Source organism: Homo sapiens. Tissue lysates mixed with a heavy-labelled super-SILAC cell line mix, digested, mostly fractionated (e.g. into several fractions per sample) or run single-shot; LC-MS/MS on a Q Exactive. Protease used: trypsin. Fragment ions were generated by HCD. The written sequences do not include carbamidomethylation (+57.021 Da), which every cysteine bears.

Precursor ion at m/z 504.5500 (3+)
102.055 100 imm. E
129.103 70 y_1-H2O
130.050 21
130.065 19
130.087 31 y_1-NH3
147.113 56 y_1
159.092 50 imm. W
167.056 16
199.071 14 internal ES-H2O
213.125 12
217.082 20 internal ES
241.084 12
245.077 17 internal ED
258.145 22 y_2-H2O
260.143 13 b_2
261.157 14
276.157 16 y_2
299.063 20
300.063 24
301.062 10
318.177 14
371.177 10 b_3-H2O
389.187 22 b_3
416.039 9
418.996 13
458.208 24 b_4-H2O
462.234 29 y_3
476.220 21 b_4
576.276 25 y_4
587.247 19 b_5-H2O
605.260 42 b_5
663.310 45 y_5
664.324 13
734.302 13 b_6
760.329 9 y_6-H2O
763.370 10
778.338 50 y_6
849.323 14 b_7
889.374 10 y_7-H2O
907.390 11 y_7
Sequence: KMESEEDSNWEK [99%]
PTMs: none
Molecular formula: C62H94N16O26S
Calculated monoisotopic mass: 1510.6246 Da
Share of listed intensity explained: 78%
Protein: Golgi phosphoprotein 3-like (GOLPH3L, Q9H4A5)
Location: 20-31
Neutral mass: 1510.628 Da
Order not fixed by the main ion series: K1-M2